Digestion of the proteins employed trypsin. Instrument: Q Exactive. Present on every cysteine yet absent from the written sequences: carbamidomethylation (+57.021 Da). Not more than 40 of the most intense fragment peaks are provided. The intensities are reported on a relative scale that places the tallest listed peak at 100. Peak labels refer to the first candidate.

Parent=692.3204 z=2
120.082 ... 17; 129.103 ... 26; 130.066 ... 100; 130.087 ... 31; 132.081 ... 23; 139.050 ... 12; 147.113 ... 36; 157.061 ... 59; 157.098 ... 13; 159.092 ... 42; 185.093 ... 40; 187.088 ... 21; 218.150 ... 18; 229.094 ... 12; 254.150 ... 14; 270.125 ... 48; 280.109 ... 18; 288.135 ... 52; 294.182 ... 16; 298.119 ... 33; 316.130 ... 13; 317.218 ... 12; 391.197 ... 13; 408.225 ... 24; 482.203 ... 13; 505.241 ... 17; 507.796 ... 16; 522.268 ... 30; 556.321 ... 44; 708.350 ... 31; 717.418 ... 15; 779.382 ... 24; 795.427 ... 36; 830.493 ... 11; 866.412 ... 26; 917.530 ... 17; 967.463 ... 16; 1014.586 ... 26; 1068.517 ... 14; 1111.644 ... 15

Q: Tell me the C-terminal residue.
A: Lysine, written K.

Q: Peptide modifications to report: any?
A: Nope.

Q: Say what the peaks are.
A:
mz,ion
120.082,imm F
129.103,y(1)-H2O
130.087,y(1)-NH3
147.113,y(1)
159.092,imm W
229.094,int NN
288.135,a(2)
294.182,y(2)
298.119,b(2)-H2O
316.130,b(2)
391.197,y(3)-NH3
408.225,y(3)
505.241,y(4)-NH3
522.268,y(4)
708.350,y(5)
779.382,y(6)
866.412,y(7)
967.463,y(8)
1068.517,y(9)

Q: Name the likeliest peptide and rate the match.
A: EWTTSAWNNFK - confident

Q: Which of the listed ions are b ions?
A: b2.

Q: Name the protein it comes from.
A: 2-oxoglutarate dehydrogenase, mitochondrial (tca-7, Q7SC30), residues 748 to 758.

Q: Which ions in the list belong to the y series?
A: y1, y2, y3, y4, y5, y6, y7, y8 and y9.